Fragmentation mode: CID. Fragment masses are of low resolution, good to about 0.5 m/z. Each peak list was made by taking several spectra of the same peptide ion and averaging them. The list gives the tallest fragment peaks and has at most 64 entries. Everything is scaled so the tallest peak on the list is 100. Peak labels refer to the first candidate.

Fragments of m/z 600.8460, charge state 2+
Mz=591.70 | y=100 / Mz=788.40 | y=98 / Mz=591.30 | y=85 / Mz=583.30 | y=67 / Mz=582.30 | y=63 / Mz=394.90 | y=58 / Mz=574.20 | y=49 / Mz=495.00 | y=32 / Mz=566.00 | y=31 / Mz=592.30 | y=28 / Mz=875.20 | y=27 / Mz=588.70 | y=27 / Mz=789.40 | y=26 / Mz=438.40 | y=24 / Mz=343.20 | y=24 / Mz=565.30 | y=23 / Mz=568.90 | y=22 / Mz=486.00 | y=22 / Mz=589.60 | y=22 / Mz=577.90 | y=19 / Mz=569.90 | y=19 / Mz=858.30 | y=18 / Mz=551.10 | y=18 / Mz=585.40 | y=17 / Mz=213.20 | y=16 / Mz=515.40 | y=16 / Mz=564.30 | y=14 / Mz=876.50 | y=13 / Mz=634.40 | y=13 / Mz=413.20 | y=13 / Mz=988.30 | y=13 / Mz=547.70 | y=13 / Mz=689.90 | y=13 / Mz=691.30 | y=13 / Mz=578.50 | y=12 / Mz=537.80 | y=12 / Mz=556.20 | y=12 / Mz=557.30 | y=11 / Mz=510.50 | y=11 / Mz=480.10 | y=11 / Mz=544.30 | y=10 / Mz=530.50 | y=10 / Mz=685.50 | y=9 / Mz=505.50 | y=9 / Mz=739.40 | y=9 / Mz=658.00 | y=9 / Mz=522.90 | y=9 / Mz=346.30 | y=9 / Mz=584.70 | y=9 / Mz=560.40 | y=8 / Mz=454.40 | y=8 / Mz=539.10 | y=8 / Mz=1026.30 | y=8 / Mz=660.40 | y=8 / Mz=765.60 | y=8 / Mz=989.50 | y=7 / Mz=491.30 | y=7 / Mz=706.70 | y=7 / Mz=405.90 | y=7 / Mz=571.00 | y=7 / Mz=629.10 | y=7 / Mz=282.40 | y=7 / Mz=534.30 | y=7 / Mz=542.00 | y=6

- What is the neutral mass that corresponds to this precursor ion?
  Using (m/z − 1.00728) × 2, the mass is 1199.677 Da.

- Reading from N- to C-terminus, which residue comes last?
  It is arginine (R).

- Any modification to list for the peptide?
  Nope.

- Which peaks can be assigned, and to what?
  343.20 y3 +PAR, 480.10 y4 +H, 634.40 y6 +PG, 691.30 y7 +G, 346.30 y7^2, 788.40 y8 +P, 394.90 y8^2, 438.40 y9^2 +S, 495.00 y10^2 +L, 544.30 y11^2 +V, 213.20 b2 +LV, 413.20 b4 +LS, 510.50 b5 +P, 858.30 b9 or y9-NH3, 591.70 parent-H2O^2, 789.40 y8 13C

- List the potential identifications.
  LVLSPGPGHPAR
Posterior probability: 99%
Could also be: none

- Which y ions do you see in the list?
  y3, y4, y6, y7, y8, y9, y10 and y11.

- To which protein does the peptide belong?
  Multifunctional tryptophan biosynthesis protein (trp1, Q92370), residues 75 to 86.

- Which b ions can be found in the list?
  b2, b4 and b5.